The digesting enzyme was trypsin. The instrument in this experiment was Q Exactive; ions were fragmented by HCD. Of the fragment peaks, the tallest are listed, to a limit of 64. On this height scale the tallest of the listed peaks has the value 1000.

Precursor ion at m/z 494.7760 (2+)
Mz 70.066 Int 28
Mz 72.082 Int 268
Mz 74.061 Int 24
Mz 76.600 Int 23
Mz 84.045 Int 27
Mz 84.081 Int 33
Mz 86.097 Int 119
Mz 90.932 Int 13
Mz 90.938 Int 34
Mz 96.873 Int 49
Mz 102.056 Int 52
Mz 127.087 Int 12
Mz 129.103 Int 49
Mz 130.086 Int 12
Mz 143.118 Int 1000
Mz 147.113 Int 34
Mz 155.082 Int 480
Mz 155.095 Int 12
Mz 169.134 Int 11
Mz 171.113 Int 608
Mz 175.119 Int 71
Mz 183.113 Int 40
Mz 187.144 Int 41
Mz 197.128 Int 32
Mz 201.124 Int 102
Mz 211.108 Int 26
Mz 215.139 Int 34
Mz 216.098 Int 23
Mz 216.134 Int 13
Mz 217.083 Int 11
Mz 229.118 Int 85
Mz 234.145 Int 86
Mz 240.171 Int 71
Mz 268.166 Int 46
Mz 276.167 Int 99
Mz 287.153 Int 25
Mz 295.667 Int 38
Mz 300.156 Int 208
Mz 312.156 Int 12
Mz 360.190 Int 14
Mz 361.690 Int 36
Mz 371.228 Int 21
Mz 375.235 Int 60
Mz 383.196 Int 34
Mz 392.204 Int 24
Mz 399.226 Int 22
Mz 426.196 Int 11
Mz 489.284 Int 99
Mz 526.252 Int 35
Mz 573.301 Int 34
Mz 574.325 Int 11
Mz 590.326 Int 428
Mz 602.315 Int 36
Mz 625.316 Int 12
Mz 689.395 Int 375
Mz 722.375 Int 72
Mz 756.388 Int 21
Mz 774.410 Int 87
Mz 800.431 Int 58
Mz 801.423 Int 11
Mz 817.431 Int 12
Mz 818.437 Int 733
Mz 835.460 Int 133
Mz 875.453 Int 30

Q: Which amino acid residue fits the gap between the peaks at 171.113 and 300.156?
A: With a residue mass of 129.043, glutamate (E) matches the gap of 129.043.

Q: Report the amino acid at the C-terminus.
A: Arginine, written R.

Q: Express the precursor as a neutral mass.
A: That works out to 987.537 Da: (m/z − 1.00728) × 2.

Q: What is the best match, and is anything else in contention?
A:
1. AVEVTNVTR 0.99

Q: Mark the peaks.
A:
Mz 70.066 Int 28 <n/a>
Mz 72.082 Int 268 <Imm-V>
Mz 74.061 Int 24 <Imm-T>
Mz 76.600 Int 23 <n/a>
Mz 84.045 Int 27 <Imm-E-H2O>
Mz 84.081 Int 33 <n/a>
Mz 86.097 Int 119 <n/a>
Mz 90.932 Int 13 <n/a>
Mz 90.938 Int 34 <n/a>
Mz 96.873 Int 49 <n/a>
Mz 102.056 Int 52 <Imm-E>
Mz 127.087 Int 12 <n/a>
Mz 129.103 Int 49 <n/a>
Mz 130.086 Int 12 <n/a>
Mz 143.118 Int 1000 <a2>
Mz 147.113 Int 34 <n/a>
Mz 155.082 Int 480 <n/a>
Mz 155.095 Int 12 <n/a>
Mz 169.134 Int 11 <n/a>
Mz 171.113 Int 608 <b2>
Mz 175.119 Int 71 <y1>
Mz 183.113 Int 40 <internal VT-H2O>
Mz 187.144 Int 41 <n/a>
Mz 197.128 Int 32 <n/a>
Mz 201.124 Int 102 <internal VT>
Mz 211.108 Int 26 <internal VE-H2O>
Mz 215.139 Int 34 <n/a>
Mz 216.098 Int 23 <internal TN>
Mz 216.134 Int 13 <n/a>
Mz 217.083 Int 11 <n/a>
Mz 229.118 Int 85 <internal VE>
Mz 234.145 Int 86 <n/a>
Mz 240.171 Int 71 <n/a>
Mz 268.166 Int 46 <n/a>
Mz 276.167 Int 99 <y2>
Mz 287.153 Int 25 <y5-NH3^2>
Mz 295.667 Int 38 <y5^2>
Mz 300.156 Int 208 <b3>
Mz 312.156 Int 12 <n/a>
Mz 360.190 Int 14 <n/a>
Mz 361.690 Int 36 <n/a>
Mz 371.228 Int 21 <a4>
Mz 375.235 Int 60 <y3>
Mz 383.196 Int 34 <n/a>
Mz 392.204 Int 24 <n/a>
Mz 399.226 Int 22 <b4>
Mz 426.196 Int 11 <n/a>
Mz 489.284 Int 99 <n/a>
Mz 526.252 Int 35 <n/a>
Mz 573.301 Int 34 <y5-NH3>
Mz 574.325 Int 11 <n/a>
Mz 590.326 Int 428 <y5>
Mz 602.315 Int 36 <n/a>
Mz 625.316 Int 12 <n/a>
Mz 689.395 Int 375 <y6>
Mz 722.375 Int 72 <n/a>
Mz 756.388 Int 21 <n/a>
Mz 774.410 Int 87 <n/a>
Mz 800.431 Int 58 <y7-H2O>
Mz 801.423 Int 11 <n/a>
Mz 817.431 Int 12 <n/a>
Mz 818.437 Int 733 <y7>
Mz 835.460 Int 133 <n/a>
Mz 875.453 Int 30 <n/a>